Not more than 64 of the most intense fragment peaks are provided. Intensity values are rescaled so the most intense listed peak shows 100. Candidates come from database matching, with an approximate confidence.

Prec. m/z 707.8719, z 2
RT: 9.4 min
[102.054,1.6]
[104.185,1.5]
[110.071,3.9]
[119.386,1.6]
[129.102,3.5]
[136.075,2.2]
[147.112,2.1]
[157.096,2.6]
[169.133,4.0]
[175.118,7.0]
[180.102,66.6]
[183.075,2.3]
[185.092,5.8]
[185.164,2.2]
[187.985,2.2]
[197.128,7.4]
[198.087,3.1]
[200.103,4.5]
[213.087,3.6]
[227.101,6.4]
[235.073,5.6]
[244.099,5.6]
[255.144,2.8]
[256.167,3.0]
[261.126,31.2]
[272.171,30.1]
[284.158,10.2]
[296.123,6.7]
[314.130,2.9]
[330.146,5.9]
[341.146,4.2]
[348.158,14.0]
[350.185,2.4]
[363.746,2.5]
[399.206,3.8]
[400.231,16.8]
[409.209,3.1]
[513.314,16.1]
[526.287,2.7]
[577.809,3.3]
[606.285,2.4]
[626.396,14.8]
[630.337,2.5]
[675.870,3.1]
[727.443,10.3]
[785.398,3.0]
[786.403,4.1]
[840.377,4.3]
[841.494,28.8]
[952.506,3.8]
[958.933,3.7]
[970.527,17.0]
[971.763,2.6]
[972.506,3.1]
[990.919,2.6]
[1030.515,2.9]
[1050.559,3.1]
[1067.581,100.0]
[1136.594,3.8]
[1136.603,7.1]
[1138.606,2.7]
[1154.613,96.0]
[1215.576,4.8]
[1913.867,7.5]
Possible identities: {"LM[Oxidation]SPENTLLQPR": "almost certain"}
Modified residues: oxidation on M2; Intensity explained: 70%; Residues whose order the peaks leave open: L1-M2
Explained peaks: 102.05: E immonium, 157.10: internal-SP-CO, 175.12: y1, 185.09: internal-SP, 197.13: b2-CH4SO, 227.10: internal-PE, 235.07: internal-M[Oxidation]S, 255.14: y2-NH3, 261.13: b2, 272.17: y2, 284.16: b3-CH4SO, 330.15: b3-H2O, 341.15: internal-PEN, 348.16: b3, 400.23: y3, 513.31: y4, 577.81: y10(2+), 626.40: y5, 675.87: precursor-CH4SO(2+), 727.44: y6, 841.49: y7, 970.53: y8, 1050.56: y9-NH3, 1067.58: y9, 1136.60: y10-H2O, 1154.61: y10

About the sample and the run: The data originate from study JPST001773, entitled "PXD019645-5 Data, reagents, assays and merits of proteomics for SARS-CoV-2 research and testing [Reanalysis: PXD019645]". Protease: trypsin. The instrument used was Orbitrap Fusion Lumos.